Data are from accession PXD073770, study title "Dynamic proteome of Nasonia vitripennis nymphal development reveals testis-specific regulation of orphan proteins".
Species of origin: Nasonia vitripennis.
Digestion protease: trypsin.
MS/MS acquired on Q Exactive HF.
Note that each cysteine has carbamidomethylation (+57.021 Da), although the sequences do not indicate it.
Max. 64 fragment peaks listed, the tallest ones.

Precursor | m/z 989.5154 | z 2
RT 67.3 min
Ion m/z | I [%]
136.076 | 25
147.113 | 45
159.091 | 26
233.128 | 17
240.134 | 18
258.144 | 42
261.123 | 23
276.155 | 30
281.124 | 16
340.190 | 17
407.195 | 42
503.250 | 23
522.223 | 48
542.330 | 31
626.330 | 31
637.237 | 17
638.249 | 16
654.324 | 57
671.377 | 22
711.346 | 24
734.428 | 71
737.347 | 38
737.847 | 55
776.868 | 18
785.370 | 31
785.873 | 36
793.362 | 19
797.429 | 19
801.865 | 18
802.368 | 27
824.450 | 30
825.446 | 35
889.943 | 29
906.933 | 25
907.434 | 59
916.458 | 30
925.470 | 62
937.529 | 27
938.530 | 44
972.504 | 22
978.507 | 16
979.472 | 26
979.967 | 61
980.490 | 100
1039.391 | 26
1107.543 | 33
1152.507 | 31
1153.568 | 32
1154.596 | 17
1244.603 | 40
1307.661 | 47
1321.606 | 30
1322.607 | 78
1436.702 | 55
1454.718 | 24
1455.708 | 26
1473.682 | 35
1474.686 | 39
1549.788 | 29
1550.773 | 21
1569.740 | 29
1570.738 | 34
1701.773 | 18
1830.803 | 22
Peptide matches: {"KAGTAIESIEEDFRNGLK": "99%"}
Modifications: none; Theoretical neutral mass: 1977.0167 Da; Precursor error: -0.2 ppm; Intensity explained: 25%; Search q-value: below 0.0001; Measured neutral mass: 1977.016 Da; Residues the ladder does not order: G3-A5, S8-I9, E11-D12, F13-L17
Fragment assignments: y1 (147.113), y6 (734.428), y8 (978.507), y9 (1107.543), y11 (1307.661), y12 (1436.702), y13 (1549.788), y16++ (889.943), y17++ (925.470), b6 (542.330), b7 (671.377), b12 (1244.603), b17++ (916.458), b3-NH3 (240.134)